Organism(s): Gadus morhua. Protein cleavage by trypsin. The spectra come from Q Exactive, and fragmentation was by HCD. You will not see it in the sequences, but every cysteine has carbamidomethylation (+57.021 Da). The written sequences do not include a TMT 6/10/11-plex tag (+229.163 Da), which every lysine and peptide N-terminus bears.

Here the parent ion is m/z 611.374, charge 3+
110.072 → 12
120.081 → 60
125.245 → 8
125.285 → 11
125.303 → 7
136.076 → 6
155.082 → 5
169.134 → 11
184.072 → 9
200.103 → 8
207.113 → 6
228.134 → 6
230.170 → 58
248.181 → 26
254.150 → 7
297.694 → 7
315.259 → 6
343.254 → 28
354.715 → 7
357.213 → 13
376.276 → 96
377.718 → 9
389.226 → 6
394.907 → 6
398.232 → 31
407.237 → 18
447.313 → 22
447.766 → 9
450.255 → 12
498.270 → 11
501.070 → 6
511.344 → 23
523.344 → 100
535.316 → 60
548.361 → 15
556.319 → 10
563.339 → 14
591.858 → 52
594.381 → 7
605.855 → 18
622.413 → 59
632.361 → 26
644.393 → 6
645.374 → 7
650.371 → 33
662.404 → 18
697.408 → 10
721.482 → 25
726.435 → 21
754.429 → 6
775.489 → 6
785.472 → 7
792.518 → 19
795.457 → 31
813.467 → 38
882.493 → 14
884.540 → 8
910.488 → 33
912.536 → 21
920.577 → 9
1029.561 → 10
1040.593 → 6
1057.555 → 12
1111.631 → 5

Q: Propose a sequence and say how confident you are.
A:
- LPATNSVQAVVFK, probability 0.99

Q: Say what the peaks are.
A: {"120.08": "immonium F", "200.10": "internal QA", "228.13": "internal VQ", "230.17": "cleaved tag", "315.26": "a1+", "343.25": "b1+", "376.28": "y1+", "511.34": "b3+", "523.34": "y2+", "594.38": "b4-H2O+", "622.41": "y3+", "721.48": "y4+", "726.44": "b5+", "775.49": "y5-NH3+", "785.47": "a6+", "792.52": "y5+", "795.46": "b6-H2O+", "813.47": "b6+", "884.54": "a7+", "912.54": "b7+", "920.58": "y6+", "1040.59": "b8+", "1111.63": "b9+"}

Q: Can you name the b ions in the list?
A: b1, b3, b5, b6, b7, b8 and b9.

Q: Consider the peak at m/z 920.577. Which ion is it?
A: You are looking at y6+ at m/z 920.577, which corresponds to the last 6 residues (QAVVFK), charge 1+.